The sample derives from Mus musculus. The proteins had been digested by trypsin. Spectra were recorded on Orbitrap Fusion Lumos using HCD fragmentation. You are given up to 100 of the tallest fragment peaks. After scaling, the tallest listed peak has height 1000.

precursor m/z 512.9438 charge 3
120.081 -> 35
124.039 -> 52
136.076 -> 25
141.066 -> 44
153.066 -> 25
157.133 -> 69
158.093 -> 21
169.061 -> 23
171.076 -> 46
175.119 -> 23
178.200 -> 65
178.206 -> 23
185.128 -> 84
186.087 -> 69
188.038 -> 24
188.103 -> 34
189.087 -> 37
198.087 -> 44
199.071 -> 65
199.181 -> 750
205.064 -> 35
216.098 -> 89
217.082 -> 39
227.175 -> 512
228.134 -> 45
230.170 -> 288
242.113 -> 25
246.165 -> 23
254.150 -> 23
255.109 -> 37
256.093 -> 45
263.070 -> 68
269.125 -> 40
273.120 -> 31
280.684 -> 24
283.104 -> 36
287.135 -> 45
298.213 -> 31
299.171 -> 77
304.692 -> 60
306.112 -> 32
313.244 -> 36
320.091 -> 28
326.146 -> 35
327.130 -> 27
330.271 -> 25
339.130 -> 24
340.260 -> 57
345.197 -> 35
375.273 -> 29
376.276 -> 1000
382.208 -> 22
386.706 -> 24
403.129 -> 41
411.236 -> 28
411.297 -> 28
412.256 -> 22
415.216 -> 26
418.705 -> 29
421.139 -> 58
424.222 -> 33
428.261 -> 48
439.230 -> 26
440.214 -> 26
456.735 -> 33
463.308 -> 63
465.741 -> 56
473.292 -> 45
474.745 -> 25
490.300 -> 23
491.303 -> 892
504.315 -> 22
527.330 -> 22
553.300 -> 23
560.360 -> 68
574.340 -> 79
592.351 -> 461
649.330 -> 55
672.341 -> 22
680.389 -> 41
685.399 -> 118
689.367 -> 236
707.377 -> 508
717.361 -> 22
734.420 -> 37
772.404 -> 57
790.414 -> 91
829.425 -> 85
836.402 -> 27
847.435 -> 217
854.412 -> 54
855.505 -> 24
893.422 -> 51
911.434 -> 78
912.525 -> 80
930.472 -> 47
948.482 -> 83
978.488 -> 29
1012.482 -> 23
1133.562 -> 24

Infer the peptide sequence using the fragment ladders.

The precursor m/z of 512.9438 at charge 3+ translates to a neutral mass of 1535.810 Da.

y series, C-terminal end first, starting from the mass of water plus a proton (19.018):
y1 376.276: +357.258 = K(+229.16)
y2 491.303: +115.027 = D
y3 592.351: +101.048 = T
y4 707.377: +115.026 = D
y5 854.412: +147.035 = M(+15.99)
y6 911.434: +57.022 = G
y7 1012.482: +101.048 = T
Remainder from the last y ion to MH+: 524.33 = an unread stretch

Reading the b ions from the N-terminus, with a proton (1.007) as the start:
b2 227.175: +226.168 = perhaps L/I + L/I
b3 340.260: +113.085 = L/I
b4 411.297: +71.037 = A

Given the precursor mass, the b ion at 411.297 and the y ion at 1012.482 break bonds that are 114.05 apart: N

So far the sequence reads <gap 226.168>LANTGM[Oxidation]DTDK[TMT6plex], with masses in place of the unread parts. Mass does not tell L from I, so L stands for either.

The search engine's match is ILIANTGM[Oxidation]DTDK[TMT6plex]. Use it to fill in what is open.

- IL: calculated 226.168, observed 226.168
Total: 1535.807 Da calculated, 1535.810 Da from the precursor.

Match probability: 0.99
Interpreted peaks: 376.276 [y1 +K[TMT6plex]], 491.303 [y2 +D], 592.351 [y3 +T], 707.377 [y4 +D], 854.412 [y5 +M[Oxidation]], 911.434 [y6 +G], 1012.482 [y7 +T], 227.175 [b2 +IL], 340.260 [b3 +I], 411.297 [b4 +A], 473.292 [y2-18], 574.340 [y3-18], 689.367 [y4-18], 790.414 [y5-64], 836.402 [y5-18], 418.705 [y5-18(2+)], 847.435 [y6-64], 893.422 [y6-18], 948.482 [y7-64], 1133.562 [y9-64], 199.181 [a2], 157.133 [internal IA-28], 158.093 [internal AN-28], 185.128 [internal IA], 186.087 [internal AN], 188.103 [internal NT-28], 189.087 [internal DT-28], 198.087 [internal NT-18], 199.071 [internal DT-18], 205.064 [internal GM[Oxidation]], 216.098 [internal NT], 217.082 [internal DT], 255.109 [internal NTG-18], 263.070 [internal M[Oxidation]D], 269.125 [internal ANT-18], 273.120 [internal NTG], 287.135 [internal ANT], 298.213 [internal LIA], 299.171 [internal IAN], 306.112 [internal TGM[Oxidation]], 320.091 [internal GM[Oxidation]D], 412.256 [internal LIAN], 421.139 [internal TGM[Oxidation]D], 230.170 [cleaved tag]